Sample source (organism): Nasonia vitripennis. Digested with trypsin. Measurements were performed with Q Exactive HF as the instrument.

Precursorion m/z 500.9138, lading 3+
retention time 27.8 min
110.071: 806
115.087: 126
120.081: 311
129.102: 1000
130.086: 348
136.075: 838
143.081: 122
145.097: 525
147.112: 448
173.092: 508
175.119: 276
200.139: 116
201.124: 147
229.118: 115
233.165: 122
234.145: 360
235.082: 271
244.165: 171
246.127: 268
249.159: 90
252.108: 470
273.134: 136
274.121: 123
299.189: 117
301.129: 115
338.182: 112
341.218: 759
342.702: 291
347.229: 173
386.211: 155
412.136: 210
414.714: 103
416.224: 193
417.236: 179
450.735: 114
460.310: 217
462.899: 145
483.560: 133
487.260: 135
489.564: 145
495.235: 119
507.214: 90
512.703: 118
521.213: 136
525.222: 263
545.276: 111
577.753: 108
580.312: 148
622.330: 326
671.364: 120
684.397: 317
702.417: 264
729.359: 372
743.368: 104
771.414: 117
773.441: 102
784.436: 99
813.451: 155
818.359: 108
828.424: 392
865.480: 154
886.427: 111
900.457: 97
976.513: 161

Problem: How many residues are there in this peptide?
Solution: 12 residues in total.

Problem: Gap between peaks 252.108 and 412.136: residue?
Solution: A gap of 160.028 fits cysteine (C) with carbamidomethylation, residue mass 160.031.

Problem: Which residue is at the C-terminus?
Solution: K = lysine.

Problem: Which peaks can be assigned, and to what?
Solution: 147.112: y1 +K, 234.145: y2 +S, 347.229: y3 +I, 460.310: y4 +L, 299.189: y5++ +H, 684.397: y6 +S, 342.702: y6++, 813.451: y7 +E, 976.513: y8 +Y, 462.899: y11+++ +HC(+57.02)L, 252.108: b2 +NH, 412.136: b3 +C(+57.02), 525.222: b4 +L, 521.213: b8++, 577.753: b9++ +L, 129.102: y1-H2O, 130.086: y1-NH3, 235.082: b2-NH3, 507.214: b4-H2O, 512.703: b8-NH3++, 495.235: prec-NH3+++, 338.182: int SHL, 110.071: imm(H), 136.075: imm(Y)

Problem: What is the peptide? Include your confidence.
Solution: NHC(+57.02)LYESHLISK - near certain, 99%